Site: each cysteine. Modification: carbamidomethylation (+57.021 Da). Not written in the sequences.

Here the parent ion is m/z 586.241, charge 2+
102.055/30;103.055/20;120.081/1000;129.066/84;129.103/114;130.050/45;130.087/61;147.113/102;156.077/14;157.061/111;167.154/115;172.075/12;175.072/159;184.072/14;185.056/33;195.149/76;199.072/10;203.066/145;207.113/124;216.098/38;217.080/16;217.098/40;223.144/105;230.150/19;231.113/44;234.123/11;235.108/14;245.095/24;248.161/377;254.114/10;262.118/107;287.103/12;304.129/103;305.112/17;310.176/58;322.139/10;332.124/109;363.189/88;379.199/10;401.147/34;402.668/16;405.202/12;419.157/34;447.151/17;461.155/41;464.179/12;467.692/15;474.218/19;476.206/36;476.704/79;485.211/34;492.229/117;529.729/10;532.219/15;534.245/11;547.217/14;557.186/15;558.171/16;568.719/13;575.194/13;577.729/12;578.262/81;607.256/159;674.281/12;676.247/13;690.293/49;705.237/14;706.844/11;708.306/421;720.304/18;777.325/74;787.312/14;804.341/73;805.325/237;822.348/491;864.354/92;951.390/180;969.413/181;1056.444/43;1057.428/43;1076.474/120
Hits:
- N[+0.9840]SFNTDEDTK (99%)
Chemical formula: C47H70N12O23
Calculated monoisotopic mass: 1170.4677 Da
Taxon: Homo sapiens
Measured neutral mass: 1170.467 Da
Stretches of unproven order: none
Annotated peaks:
147.11 → y1
248.16 → y2
363.19 → y3
492.23 → y4
607.26 → y5
304.13 → y5 2+
708.31 → y6
822.35 → y7
969.41 → y8
485.21 → y8 2+
1056.44 → y9
203.07 → b2
464.18 → b4
129.10 → y1-H2O
130.09 → y1-NH3
230.15 → y2-H2O
474.22 → y4-H2O
690.29 → y6-H2O
804.34 → y7-H2O
805.33 → y7-NH3
402.67 → y7-H2O 2+
476.21 → y8-H2O 2+
476.70 → y8-NH3 2+
185.06 → b2-H2O
332.12 → b3-H2O
447.15 → b4-NH3
547.22 → b5-H2O
175.07 → a2
322.14 → a3
577.73 → prec-NH3 2+
199.07 → int(TD-H2O)
207.11 → int(SF-CO)
216.10 → int(NT)
217.08 → int(TD)
217.10 → int(SF-H2O)
234.12 → int(FN-CO)
235.11 → int(SF)
262.12 → int(FN)
461.16 → int(TDED)
102.06 → immonium E
120.08 → immonium F

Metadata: The sample under study is from Homo sapiens. Conditions of this sample: method: Q Exactive, LC-MS/MS. Fragmentation | HCD.